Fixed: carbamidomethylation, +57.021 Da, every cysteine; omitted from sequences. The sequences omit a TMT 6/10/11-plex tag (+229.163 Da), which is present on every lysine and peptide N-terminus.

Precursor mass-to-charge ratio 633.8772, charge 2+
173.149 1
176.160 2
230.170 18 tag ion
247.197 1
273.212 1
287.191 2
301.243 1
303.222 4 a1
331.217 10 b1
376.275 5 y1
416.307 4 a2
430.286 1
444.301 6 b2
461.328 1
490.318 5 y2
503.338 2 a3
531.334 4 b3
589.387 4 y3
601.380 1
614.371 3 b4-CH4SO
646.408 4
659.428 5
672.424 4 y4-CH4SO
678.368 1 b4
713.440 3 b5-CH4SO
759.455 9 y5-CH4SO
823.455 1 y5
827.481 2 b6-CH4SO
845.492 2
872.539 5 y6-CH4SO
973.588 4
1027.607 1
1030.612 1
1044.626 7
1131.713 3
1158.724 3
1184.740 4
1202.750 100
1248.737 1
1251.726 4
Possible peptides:
1. TISM[Oxidation]VNK	high, 99%
Modified residues: oxidation on M4
Elemental formula: C49[13C]8H101N11[15N]2O16S
Monoisotopic mass: 1265.7419 Da
Mass error: -1.6 ppm
Share of listed intensity explained: 37%
Backbone bonds with an ion: 6 of 6
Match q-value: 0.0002
Taxon: Staphylococcus aureus

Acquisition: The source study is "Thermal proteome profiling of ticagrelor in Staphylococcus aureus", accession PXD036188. Organism of origin: Staphylococcus aureus. Experimental condition: tmt mix: ticagrelor doses and temperatures (2D thermal proteome profiling). Digestion was done with trypsin. Note that the instrument was Q Exactive.